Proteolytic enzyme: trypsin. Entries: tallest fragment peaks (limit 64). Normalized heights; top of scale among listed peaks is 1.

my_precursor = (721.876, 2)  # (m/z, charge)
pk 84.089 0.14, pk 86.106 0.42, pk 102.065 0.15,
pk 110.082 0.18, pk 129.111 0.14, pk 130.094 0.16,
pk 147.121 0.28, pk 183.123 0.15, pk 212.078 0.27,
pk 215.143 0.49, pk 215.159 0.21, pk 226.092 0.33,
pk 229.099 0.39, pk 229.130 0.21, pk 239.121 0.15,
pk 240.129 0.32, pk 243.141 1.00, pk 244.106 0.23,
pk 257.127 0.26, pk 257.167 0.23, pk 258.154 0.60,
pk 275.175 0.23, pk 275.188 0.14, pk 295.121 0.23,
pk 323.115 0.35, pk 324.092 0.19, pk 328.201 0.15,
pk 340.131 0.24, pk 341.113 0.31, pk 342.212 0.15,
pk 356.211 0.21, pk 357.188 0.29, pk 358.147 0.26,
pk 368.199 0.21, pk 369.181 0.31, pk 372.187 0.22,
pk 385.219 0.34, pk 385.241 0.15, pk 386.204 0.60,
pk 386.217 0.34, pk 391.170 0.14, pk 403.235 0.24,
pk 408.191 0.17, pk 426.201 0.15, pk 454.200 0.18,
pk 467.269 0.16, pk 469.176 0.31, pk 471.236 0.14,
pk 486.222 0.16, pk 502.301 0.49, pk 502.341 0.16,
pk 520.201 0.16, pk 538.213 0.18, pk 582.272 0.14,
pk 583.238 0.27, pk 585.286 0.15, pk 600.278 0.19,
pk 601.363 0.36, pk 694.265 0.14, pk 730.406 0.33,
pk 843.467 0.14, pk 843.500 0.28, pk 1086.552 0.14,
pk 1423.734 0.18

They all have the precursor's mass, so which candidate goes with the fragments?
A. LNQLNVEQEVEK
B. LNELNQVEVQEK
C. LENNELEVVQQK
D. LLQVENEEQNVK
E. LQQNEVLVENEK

C, LENNELEVVQQK.

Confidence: near certain, 99%
Annotation:
mz,ion
215.143,a2
275.175,y2
385.219,y3-H2O
386.204,y3-NH3
403.235,y3
454.200,b4-NH3
486.222,internal NELE
502.301,y4
583.238,b5-NH3
600.278,b5
601.363,y5
730.406,y6
843.500,y7